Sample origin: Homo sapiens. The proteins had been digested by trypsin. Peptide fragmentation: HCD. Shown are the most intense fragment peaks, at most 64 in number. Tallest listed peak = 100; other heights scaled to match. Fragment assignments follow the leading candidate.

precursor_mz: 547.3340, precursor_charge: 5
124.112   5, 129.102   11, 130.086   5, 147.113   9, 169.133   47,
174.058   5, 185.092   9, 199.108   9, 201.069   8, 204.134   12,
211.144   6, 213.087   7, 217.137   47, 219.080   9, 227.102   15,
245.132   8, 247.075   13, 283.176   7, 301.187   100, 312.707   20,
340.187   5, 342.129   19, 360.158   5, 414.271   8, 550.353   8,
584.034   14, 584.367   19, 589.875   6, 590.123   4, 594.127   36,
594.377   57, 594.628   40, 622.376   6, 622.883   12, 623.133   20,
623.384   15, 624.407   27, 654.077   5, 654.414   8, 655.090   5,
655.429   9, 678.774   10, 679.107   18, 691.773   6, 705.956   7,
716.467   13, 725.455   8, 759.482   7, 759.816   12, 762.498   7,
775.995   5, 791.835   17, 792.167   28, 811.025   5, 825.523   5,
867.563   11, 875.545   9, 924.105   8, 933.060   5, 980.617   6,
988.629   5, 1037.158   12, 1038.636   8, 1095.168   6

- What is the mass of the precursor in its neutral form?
  2731.634 Da = 5 × (m/z − 1.00728).

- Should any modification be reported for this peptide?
  No.

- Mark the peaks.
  {"y1": 147.11, "y2": 204.13, "y3": 301.19, "y4": 414.27, "y6": 624.41, "y6 2+": 312.71, "y7": 725.46, "y17 3+": 655.09, "y18 3+": 678.77, "y19 3+": 716.47, "y20 3+": 759.48, "y21 3+": 791.84, "b2": 245.13, "b3": 360.16, "y1-H2O": 129.10, "y1-NH3": 130.09, "y3-H2O": 283.18, "a2": 217.14, "int(PEI)": 340.19, "int(DPE)": 342.13, "y17 3+ 13C": 655.43, "y18 3+ 13C": 679.11, "y20 3+ 13C": 759.82, "y21 3+ 13C": 792.17}

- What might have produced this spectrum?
  IMDPEIALKILHRKIHVTPLIPGK [99%]

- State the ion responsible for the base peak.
  The m/z 301.187 peak is y3, meaning the last 3 residues (PGK), charge 1+.

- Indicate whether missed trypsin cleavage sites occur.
  Missed after K9, R13 and K14; count 3.